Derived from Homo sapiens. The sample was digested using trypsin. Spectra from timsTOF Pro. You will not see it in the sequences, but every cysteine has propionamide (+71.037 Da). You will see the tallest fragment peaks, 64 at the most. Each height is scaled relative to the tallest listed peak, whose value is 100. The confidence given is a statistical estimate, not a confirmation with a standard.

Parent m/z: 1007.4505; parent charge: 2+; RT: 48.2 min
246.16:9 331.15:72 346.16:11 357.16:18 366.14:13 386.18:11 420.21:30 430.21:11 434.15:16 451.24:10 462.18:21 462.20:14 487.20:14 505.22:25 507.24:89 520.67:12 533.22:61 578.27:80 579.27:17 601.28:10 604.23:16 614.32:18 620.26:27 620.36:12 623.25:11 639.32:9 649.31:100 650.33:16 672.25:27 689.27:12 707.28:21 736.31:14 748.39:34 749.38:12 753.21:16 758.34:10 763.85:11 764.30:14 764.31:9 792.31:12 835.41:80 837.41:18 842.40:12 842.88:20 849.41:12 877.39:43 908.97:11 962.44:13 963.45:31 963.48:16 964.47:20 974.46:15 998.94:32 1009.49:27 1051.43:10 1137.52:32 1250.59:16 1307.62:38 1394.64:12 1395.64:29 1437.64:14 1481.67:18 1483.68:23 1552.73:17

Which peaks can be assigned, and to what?
246.16: y2 +AR | 420.21: y3 +C | 507.24: y4 +S | 578.27: y5 +A | 649.31: y6 +A | 748.39: y7 +V | 835.41: y8 +S | 963.45: y9 +Q | 1137.52: y10 +C | 1250.59: y11 +L | 1307.62: y12 +G | 1394.64: y13 +S | 1481.67: y14 +S | 1552.73: y15 +A | 331.15: b3 +CGV | 462.18: b4 +M | 533.22: b5 +A | 620.26: b6 +S | 707.28: b7 +S | 764.31: b8 +G | 877.39: b9 +L | 1051.43: b10 +C | 689.27: b7-H2O | 505.22: a5 | 736.31: a8 | 998.94: parent-NH3++

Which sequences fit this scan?
1. CGVMASSGLCQSVAASCAR - 99%